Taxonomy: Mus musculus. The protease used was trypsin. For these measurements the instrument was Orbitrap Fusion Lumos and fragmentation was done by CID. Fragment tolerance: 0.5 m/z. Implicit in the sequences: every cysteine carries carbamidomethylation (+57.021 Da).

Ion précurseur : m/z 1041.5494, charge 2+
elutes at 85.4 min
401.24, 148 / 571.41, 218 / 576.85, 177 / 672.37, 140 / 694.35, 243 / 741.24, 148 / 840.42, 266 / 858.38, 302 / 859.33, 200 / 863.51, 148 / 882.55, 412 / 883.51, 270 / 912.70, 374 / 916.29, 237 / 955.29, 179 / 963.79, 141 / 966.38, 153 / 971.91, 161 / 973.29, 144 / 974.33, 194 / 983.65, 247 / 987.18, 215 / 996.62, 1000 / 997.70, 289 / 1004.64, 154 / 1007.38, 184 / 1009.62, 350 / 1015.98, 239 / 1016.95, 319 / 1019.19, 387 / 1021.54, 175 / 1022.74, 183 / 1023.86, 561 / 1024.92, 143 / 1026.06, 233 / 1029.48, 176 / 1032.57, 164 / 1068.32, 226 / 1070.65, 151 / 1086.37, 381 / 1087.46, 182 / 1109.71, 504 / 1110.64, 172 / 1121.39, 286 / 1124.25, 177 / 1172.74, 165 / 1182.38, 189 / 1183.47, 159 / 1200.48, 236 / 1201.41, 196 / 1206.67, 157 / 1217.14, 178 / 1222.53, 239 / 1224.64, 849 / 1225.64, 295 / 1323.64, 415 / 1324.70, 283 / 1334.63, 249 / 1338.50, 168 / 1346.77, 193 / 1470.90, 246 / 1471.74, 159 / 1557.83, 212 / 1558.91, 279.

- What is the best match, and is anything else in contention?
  {"EEHESFVDINPLTGIILR": "99%"}

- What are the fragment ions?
  996.62 is y9+; 1224.64 is y11+; 1109.71 is y10+; 1323.64 is y12+; 882.55 is y8+; 1086.37 is b9+; 912.70 is y16++; 858.38 is b7+; 1225.64 is y11+ M+1; 997.70 is y9+ M+1; 1324.70 is y12+ M+1; 883.51 is y8+ M+1; 840.42 is b7-H2O+; 1470.90 is y13+; 1200.48 is b10+; 571.41 is y5+; 1557.83 is y14+; 859.33 is b7+ M+1; 1201.41 is b10+ M+1; 1087.46 is b9+ M+1; 955.29 is b8-H2O+; 1110.64 is y10+ M+1; 1032.57 is precursor-H2O++; 1471.74 is y13+ M+1; 1206.67 is y11-H2O+; 741.24 is b6-H2O+; 401.24 is y3+; 973.29 is b8+; 672.37 is y6+